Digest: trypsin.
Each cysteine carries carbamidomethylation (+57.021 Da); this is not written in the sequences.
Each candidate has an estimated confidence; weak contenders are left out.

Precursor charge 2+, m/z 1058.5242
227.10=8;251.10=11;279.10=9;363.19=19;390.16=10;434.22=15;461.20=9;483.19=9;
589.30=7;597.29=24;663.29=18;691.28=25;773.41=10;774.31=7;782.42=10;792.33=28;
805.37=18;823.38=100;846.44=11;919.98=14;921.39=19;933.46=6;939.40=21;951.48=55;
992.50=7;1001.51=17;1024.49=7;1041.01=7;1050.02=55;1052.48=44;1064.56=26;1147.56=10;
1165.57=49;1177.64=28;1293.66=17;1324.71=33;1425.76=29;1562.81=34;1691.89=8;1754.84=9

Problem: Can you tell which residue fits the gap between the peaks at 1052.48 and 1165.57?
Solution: Difference 113.09, in line with leucine or isoleucine (L/I) (residue mass 113.08).

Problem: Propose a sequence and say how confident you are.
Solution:
1) DYFGAHTFLIKPEYASEK	very high

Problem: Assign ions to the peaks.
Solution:
ion	m/z
y3 +SEK	363.19
y4 +A	434.22
y5 +Y	597.29
y7 +PE	823.38
y8 +K	951.48
y9 +I	1064.56
y10 +L	1177.64
y11 +F	1324.71
y12 +T	1425.76
y13 +H	1562.81
b2 +DY	279.10
b4 +FG	483.19
b6 +AH	691.28
b7 +T	792.33
b8 +F	939.40
b9 +L	1052.48
b10 +I	1165.57
b11 +K	1293.66
y7-H2O	805.37
y8-H2O	933.46
y13-NH3++	773.41
b8-H2O	921.39
b10-H2O	1147.56
a2	251.10
a6	663.29
a9	1024.49
int. PE	227.10
int. PEY	390.16
int. PEYA	461.20

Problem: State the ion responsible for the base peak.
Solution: The annotation at m/z 823.38 is y7, which stands for the last 7 residues (PEYASEK), charge 1+.

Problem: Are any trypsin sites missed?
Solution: Missed cleavages: none.

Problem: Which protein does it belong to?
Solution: 6-phosphogluconate dehydrogenase, decarboxylating (SMACR_02832, A0A8S9A005), residues 450 to 467.

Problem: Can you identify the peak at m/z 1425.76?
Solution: That's y12 at m/z 1425.76, in other words the last 12 residues (TFLIKPEYASEK), charge 1+.